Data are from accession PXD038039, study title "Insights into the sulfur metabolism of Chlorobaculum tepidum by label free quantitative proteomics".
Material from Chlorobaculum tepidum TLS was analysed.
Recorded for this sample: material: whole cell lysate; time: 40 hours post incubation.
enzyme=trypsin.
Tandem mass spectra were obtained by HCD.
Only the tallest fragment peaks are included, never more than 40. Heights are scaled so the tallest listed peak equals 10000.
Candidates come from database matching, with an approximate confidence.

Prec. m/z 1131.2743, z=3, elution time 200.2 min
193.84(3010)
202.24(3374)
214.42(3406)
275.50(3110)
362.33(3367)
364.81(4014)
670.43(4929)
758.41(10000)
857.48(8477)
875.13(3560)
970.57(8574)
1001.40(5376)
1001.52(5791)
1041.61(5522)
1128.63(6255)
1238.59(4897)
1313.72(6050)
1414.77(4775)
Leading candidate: ELDFTDRLTFLAESLLLTGQSAIVGGLEVAGR, probability 0.90
Mods: none
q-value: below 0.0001
Species: Chlorobaculum tepidum
Residues whose order the peaks leave open: E1-F10, L11-L17, G19-Q20, G25-R32
Peak labels: 758.41 (y_8), 857.48 (y_9), 970.57 (y_10), 1041.61 (y_11), 1128.63 (y_12), 1313.72 (y_14), 1414.77 (y_15), 1238.59 (b_10)